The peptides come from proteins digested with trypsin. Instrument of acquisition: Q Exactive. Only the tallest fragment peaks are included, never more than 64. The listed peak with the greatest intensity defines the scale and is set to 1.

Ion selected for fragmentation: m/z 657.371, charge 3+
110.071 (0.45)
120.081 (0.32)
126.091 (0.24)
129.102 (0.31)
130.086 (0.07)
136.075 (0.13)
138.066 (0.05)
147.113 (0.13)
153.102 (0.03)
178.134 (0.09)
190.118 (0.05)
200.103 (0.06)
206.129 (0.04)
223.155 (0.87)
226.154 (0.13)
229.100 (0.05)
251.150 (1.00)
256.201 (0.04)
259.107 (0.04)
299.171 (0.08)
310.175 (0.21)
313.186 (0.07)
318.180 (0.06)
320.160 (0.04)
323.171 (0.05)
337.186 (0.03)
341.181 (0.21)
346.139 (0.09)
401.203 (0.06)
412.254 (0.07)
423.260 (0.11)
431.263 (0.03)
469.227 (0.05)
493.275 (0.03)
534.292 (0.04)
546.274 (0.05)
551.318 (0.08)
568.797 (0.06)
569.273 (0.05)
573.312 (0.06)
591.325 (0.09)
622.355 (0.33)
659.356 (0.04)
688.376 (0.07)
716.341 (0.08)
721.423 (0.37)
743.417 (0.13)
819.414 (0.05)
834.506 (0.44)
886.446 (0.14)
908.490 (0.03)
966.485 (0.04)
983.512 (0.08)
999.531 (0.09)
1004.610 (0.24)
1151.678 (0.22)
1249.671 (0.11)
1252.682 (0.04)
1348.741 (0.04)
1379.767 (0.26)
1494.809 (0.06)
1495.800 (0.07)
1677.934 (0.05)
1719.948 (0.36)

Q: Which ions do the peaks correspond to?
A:
147.113  y1 +K
310.175  y2 +Y
423.260  y3 +L
551.318  y4 +Q
622.355  y5 +A
721.423  y6 +V
834.506  y7 +L
1004.610  y8 +K(+42.01)
1151.678  y9 +F
1379.767  y11 +PM
1494.809  y12 +D
1719.948  y14 +PK
251.150  b2 +HL
591.325  b5 +PKD
688.376  b6 +P
819.414  b7 +M
966.485  b8 +F
568.797  b9 2+ +K(+42.01)
1249.671  b10 +L
1348.741  b11 +V
129.102  y1-H2O
130.086  y1-NH3
534.292  y4-NH3
573.312  b5-H2O
401.203  b7-H2O 2+
223.155  a2
200.103  int(AQ)
226.154  int(PK)
229.100  int(PM)
299.171  int(VAQ)
313.186  int(AQL)
318.180  int(FK(+42.01))
341.181  int(PKD)
412.254  int(LVAQ)
431.263  int(FK(+42.01)L)
546.274  int(PMFK(+42.01))
569.273  int(PKDPM)
659.356  int(PMFK(+42.01)L)
716.341  int(PKDPMF)
110.071  immonium H
120.081  immonium F
126.091  immonium K(ac)-NH3
136.075  immonium Y
1495.800  y12 isotope

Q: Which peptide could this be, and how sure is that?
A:
- HLPKDPMFK(+42.01)LVAQLYK (prob. 90%)

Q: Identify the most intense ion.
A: For m/z 251.150, the assignment is b2: the first 2 residues (HL), charge 1+.